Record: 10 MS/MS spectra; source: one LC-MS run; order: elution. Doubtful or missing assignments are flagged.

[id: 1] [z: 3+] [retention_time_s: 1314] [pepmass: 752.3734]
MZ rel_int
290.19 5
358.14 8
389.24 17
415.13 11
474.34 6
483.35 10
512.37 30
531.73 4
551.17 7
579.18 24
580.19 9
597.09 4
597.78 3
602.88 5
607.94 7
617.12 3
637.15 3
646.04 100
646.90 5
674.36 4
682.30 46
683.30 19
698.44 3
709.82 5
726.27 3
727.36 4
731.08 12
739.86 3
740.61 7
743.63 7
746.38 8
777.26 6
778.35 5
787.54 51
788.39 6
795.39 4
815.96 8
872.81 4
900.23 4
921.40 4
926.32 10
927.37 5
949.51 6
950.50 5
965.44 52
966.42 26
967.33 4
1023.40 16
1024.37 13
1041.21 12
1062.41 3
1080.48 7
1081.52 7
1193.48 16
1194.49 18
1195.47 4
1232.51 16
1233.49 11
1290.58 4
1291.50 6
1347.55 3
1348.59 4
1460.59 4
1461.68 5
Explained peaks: {"y(5)++": 290.19, "b(1)": 358.14, "b(2)": 415.13, "b(8)++": 483.35, "y(9)++ or b(3)": 512.37, "y(5)": 579.18, "y(5) isotope": 580.19, "y(12)++": 646.04, "y(13)++": 674.36, "b(5)": 682.30, "b(5) isotope": 683.30, "y(6)": 726.27, "y(14)++": 731.08, "p-H2O+++": 746.38, "b(6)-H2O": 777.26, "y(15)++": 787.54, "y(16)++": 815.96, "y(8)": 926.32, "y(8) isotope": 927.37, "y(19)++": 949.51, "b(8)": 965.44, "b(8) isotope": 966.42, "y(9)": 1023.40, "b(19)++": 1041.21, "b(9)": 1062.41, "y(10)": 1080.48, "y(11)": 1193.48, "b(11)": 1232.51, "b(11) isotope": 1233.49, "y(12)": 1290.58, "y(13)": 1347.55, "y(14)": 1460.59}
Top hit: [TMT6plex]-QGPP[Oxidation]GP[Oxidation]P[Oxidation]GPP[Oxidation]GPP[Oxidation]SFP[Oxidation]GPHR
Match probability: 0.60
Could also be: [TMT6plex]-QGPP[Oxidation]GP[Oxidation]P[Oxidation]GPP[Oxidation]GP[Oxidation]PSFP[Oxidation]GPHR 0.10

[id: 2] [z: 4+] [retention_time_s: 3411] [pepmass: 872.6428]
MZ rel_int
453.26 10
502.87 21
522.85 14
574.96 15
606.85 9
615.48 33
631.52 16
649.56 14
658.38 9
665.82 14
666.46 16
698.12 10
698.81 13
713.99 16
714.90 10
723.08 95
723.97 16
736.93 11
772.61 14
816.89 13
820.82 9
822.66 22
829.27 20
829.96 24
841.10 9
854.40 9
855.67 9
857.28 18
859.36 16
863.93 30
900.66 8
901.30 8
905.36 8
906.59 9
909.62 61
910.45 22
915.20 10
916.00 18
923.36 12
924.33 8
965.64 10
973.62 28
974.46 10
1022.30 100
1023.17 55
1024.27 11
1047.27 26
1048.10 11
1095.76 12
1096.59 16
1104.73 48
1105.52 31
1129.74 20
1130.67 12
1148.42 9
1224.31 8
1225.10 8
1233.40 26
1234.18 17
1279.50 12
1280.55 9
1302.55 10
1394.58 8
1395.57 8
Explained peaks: {"y(6)++": 522.85, "y(8)++": 615.48, "y(14)+++": 649.56, "y(9)++": 665.82, "y(10)++": 723.08, "y(16)+++": 736.93, "y(20)+++": 855.67, "b(6)-H2O": 905.36, "y(13)++": 909.62, "b(6)": 923.36, "b(6) isotope": 924.33, "y(14)++": 973.62, "b(16)++ or b(7)": 1022.30, "y(15)++": 1047.27, "y(16)++": 1104.73, "b(18)++": 1129.74, "b(9)-H2O": 1148.42, "y(19)++": 1233.40, "b(10)": 1279.50, "b(10) isotope": 1280.55, "b(11)": 1394.58, "b(11) isotope": 1395.57}
Top hit: [TMT6plex]-AC[Carbamidomethyl]NC[Carbamidomethyl]STVGSLDFQC[Carbamidomethyl]NVNTGQC[Carbamidomethyl]NC[Carbamidomethyl]HPK[TMT6plex] as its M+1 isotope
Match probability: 0.70
Could also be: [TMT6plex]-AC[Carbamidomethyl]NC[Carbamidomethyl]STVGSLDFQC[Carbamidomethyl]NVN[Deamidated]TGQC[Carbamidomethyl]NC[Carbamidomethyl]HPK[TMT6plex] 0.05; [TMT6plex]-AC[Carbamidomethyl]NC[Carbamidomethyl]STVGSLDFQC[Carbamidomethyl]N[Deamidated]VNTGQC[Carbamidomethyl]NC[Carbamidomethyl]HPK[TMT6plex] 0.05

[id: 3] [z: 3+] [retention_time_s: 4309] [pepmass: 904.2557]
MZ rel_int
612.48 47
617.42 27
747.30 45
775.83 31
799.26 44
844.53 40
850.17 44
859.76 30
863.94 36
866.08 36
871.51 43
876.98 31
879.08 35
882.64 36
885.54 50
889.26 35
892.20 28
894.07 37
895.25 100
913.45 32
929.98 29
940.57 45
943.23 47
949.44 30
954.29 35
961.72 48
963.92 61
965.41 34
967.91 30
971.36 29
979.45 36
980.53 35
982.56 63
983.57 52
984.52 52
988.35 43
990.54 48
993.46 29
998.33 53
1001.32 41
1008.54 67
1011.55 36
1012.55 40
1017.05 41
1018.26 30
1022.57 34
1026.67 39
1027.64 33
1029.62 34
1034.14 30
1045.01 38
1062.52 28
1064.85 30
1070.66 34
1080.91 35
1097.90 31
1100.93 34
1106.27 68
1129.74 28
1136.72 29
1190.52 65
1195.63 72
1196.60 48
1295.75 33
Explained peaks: no ion series assigned
Top hit: no peptide assigned

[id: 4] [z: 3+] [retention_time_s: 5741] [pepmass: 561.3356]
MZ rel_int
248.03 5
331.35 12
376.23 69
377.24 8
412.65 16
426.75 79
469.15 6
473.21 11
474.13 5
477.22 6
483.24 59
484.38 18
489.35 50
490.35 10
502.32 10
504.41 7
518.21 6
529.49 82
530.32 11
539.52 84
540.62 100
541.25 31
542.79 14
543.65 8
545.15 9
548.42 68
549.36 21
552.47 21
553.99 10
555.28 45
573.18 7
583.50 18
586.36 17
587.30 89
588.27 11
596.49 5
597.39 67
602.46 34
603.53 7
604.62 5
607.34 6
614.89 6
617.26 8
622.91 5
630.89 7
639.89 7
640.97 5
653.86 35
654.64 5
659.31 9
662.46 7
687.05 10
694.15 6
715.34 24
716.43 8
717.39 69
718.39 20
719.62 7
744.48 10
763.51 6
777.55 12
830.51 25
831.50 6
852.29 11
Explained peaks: {"y(1)": 376.23, "y(1) isotope": 377.24, "b(5)++": 426.75, "b(6)++": 483.24, "y(2)": 489.35, "y(2) isotope": 490.35, "b(7)++": 540.62, "y(7)++": 548.42, "p-H2O+++": 555.28, "b(3)": 587.30, "b(3) isotope": 588.27, "b(8)++": 597.39, "y(3)": 602.46, "y(3) isotope": 603.53, "b(9)++": 653.86, "y(9)++": 662.46, "b(4)": 715.34, "b(4) isotope": 716.43, "y(4)": 717.39, "y(4) isotope": 718.39, "y(5)": 830.51, "y(5) isotope": 831.50, "b(5)": 852.29}
Top hit: [TMT6plex]-Q[Deamidated]LDQHLDLLK[TMT6plex]
Match probability: 0.85
Could also be: [TMT6plex]-QLDQ[Deamidated]HLDLLK[TMT6plex] 0.15

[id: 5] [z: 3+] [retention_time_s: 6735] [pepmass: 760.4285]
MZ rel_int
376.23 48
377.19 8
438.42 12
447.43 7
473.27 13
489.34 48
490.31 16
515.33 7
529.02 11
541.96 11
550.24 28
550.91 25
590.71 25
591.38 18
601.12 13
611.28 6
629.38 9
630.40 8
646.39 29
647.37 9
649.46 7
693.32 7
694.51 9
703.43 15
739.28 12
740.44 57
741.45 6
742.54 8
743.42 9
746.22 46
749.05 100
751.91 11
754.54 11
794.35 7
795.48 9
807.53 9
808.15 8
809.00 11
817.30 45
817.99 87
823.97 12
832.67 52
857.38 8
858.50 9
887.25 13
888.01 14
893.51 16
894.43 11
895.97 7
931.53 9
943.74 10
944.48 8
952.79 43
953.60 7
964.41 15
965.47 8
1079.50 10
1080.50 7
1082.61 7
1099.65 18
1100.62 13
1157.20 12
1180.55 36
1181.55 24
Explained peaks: {"y(1)": 376.23, "y(1) isotope": 377.19, "y(2)": 489.34, "y(2) isotope": 490.31, "b(9)++": 590.71, "y(8)++": 601.12, "y(3)-NH3": 629.38, "y(3)": 646.39, "y(3) isotope": 647.37, "y(9)-H2O++": 649.46, "b(4)": 693.32, "y(4)-NH3": 742.54, "y(11)++": 743.42, "b(12)-H2O++": 751.91, "p-H2O+++": 754.54, "b(5)": 794.35, "b(13)++": 817.30, "b(6)": 893.51, "b(6) isotope": 894.43, "b(14)++": 895.97, "b(15)++": 952.79, "b(7)": 964.41, "b(7) isotope": 965.47, "b(8)": 1079.50, "b(8) isotope": 1080.50, "y(7)-NH3": 1082.61, "y(7)": 1099.65, "y(7) isotope": 1100.62, "b(9)": 1180.55, "b(9) isotope": 1181.55}
Top hit: [TMT6plex]-QSFTTVADTPENLR[Deamidated]LK[TMT6plex]
Match probability: 0.99
Could also be: n/a

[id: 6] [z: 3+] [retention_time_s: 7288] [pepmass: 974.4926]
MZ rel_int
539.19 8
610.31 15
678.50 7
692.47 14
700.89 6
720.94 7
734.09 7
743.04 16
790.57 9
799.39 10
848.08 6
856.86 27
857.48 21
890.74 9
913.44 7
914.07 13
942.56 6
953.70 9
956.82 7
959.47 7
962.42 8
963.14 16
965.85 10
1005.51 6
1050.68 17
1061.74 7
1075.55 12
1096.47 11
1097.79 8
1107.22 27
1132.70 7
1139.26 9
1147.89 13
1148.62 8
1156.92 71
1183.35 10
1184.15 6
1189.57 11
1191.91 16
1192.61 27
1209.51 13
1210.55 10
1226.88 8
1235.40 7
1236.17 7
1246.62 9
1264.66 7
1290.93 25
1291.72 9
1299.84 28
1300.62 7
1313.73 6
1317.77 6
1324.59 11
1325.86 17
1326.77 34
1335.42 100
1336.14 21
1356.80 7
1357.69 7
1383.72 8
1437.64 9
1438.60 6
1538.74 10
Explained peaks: {"y(5)": 539.19, "y(6)": 610.31, "b(12)++": 692.47, "b(13)++": 743.04, "b(14)-H2O++": 790.57, "b(14)++": 799.39, "b(15)-H2O++": 848.08, "b(15)++": 856.86, "b(16)++": 913.44, "y(18)++": 959.47, "b(18)++ or y(20)-H2O++": 1050.68, "b(9)": 1075.55, "y(10)": 1096.47, "b(19)++": 1107.22, "b(20)++": 1156.92, "b(10)": 1189.57, "b(21)++ or y(11)-NH3": 1192.61, "y(11)": 1209.51, "y(11) isotope": 1210.55, "b(11)": 1246.62, "b(23)++": 1299.84, "y(12)": 1324.59, "b(24)++": 1335.42, "y(13)": 1437.64, "y(13) isotope": 1438.60, "y(14)": 1538.74}
Top hit: [TMT6plex]-IESSSASLANGHTLDLNC[Carbamidomethyl]LVASQAPH
Match probability: 0.99
Could also be: n/a

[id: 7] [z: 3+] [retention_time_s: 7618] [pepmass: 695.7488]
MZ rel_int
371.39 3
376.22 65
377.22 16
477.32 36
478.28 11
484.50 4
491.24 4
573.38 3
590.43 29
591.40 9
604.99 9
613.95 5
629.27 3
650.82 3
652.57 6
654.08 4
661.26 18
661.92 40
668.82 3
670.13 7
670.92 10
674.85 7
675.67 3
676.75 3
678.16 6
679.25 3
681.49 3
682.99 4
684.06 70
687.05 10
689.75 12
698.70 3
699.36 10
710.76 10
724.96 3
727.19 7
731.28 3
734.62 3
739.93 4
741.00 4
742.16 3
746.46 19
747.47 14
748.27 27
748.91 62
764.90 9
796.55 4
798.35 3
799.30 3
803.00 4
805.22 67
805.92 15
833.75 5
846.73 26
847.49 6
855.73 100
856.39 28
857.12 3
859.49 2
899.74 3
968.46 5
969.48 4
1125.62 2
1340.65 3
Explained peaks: {"y(1)": 376.22, "y(1) isotope": 377.22, "y(2)": 477.32, "y(2) isotope": 478.28, "y(3)": 590.43, "y(3) isotope": 591.40, "b(9)-H2O++": 604.99, "b(9)++": 613.95, "b(10)-H2O++": 661.26, "b(11)++ or y(11)-H2O++": 699.36, "y(5)": 746.46, "b(12)++": 748.91, "b(13)++": 805.22, "y(13)-NH3++ or y(13)-H2O++": 805.92, "b(14)-H2O++": 846.73, "b(14)++": 855.73, "b(6)": 856.39, "y(6)": 859.49, "b(8)": 1125.62}
Top hit: [TMT6plex]-EVDPQ[Deamidated]GLRTIGVITK[TMT6plex]
Match probability: 0.75
Could also be: [TMT6plex]-EVDPQGLR[Deamidated]TIGVITK[TMT6plex] 0.10

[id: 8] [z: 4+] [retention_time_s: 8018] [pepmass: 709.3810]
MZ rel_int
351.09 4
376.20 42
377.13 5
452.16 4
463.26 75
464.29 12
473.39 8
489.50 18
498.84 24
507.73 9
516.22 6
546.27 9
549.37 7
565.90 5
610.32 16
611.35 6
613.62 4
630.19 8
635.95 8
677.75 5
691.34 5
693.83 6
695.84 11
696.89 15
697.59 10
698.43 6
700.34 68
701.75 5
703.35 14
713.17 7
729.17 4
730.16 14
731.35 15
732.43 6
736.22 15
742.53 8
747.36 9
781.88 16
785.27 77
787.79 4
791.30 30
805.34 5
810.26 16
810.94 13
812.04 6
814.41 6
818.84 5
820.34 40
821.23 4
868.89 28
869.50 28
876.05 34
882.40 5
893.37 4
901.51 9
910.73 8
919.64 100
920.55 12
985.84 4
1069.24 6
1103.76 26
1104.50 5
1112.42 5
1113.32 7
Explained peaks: {"y(1)": 376.20, "y(1) isotope": 377.13, "y(2)": 463.26, "y(2) isotope": 464.29, "b(7)++": 473.39, "y(7)++": 498.84, "y(8)++": 549.37, "y(3)": 610.32, "y(3) isotope": 611.35, "y(4)": 697.59, "a(5)": 703.35, "b(5)": 731.35, "b(5) isotope": 732.43, "b(14)++": 868.89, "y(6)-NH3": 882.40, "y(14)++": 901.51, "b(15)++": 919.64, "b(18)++": 1069.24, "b(19)-H2O++": 1103.76}
Top hit: [TMT6plex]-YLPGAITSPDEHILTPDSSFSK[TMT6plex] as its M+1 isotope
Match probability: 0.99
Could also be: n/a

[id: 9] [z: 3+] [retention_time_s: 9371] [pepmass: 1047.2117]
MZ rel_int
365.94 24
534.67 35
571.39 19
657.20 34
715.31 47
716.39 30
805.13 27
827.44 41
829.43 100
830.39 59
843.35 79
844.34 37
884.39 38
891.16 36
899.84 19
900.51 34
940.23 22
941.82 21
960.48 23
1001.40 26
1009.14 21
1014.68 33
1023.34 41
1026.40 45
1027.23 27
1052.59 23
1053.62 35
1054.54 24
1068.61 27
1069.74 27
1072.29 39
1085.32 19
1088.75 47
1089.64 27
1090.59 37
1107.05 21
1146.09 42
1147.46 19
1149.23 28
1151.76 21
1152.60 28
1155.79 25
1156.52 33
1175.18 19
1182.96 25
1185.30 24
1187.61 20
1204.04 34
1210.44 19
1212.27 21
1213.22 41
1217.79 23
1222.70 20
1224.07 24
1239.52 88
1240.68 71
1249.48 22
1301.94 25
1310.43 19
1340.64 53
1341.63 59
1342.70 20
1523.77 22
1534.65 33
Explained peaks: {"y(4)": 715.31, "y(5)": 829.43, "y(5) isotope": 830.39, "b(6)": 843.35, "b(6) isotope": 844.34, "y(14)++": 899.84, "y(6)": 960.48, "b(16)++": 1026.40, "b(8)": 1053.62, "y(8)": 1088.75, "y(8) isotope": 1089.64, "b(19)++": 1155.79, "y(19)-H2O++": 1175.18, "b(9)-NH3": 1222.70, "b(9)": 1239.52, "b(9) isotope": 1240.68, "b(10)": 1340.64}
Top hit: [TMT6plex]-SPETQAPLWTPEEINQGAMNPLEK[TMT6plex] as its M+1 isotope
Match probability: 0.45
Could also be: [TMT6plex]-SPETQAPLWTPEEINQ[Deamidated]GAMNPLEK[TMT6plex] 0.30; [TMT6plex]-SPETQAPLWTPEEIN[Deamidated]QGAMNPLEK[TMT6plex] 0.10

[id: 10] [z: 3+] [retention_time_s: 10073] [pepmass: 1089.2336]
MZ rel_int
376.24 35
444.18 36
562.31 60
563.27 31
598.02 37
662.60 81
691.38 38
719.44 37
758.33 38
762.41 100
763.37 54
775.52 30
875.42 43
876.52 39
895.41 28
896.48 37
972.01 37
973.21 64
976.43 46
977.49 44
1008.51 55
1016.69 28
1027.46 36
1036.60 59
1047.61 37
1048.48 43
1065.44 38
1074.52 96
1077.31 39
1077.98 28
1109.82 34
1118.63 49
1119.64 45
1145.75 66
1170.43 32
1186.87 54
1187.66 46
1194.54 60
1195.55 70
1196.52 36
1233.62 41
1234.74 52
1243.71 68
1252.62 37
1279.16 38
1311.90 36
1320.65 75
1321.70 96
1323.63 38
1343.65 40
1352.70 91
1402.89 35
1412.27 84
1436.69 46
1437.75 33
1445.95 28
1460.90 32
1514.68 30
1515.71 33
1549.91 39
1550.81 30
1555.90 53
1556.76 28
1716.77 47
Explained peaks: {"y(1)": 376.24, "b(2)": 444.18, "y(2)": 562.31, "b(9)++": 598.02, "y(3)": 691.38, "b(5)": 758.33, "y(4)": 762.41, "y(4) isotope": 763.37, "b(12)++": 775.52, "y(5)": 875.42, "b(6)": 895.41, "y(16)++": 972.01, "y(6)": 976.43, "b(7)": 1008.51, "b(17)++": 1016.69, "y(17)++": 1036.60, "y(7)": 1047.61, "b(18)++": 1074.52, "y(8)": 1118.63, "b(20)++": 1145.75, "b(9)": 1194.54, "y(9)": 1233.62, "b(22)++": 1252.62, "y(22)++": 1311.90, "y(10)": 1320.65, "b(10)": 1323.63, "b(24)++": 1352.70, "b(11)": 1436.69, "b(11) isotope": 1437.75, "b(25)++": 1445.95, "y(12)": 1514.68, "y(12) isotope": 1515.71, "b(12)": 1549.91, "b(12) isotope": 1550.81, "y(14)": 1716.77}
Top hit: [TMT6plex]-VDTVNHLADELIN[Deamidated]SGHSDAATIAEWK[TMT6plex]
Match probability: 0.45
Could also be: n/a

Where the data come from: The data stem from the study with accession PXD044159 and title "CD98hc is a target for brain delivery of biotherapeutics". Origin (species): Homo sapiens. The peptides result from digestion with trypsin. Setup: Orbitrap Fusion, CID. Low-resolution MS/MS; allow 0.5 m/z on fragment masses.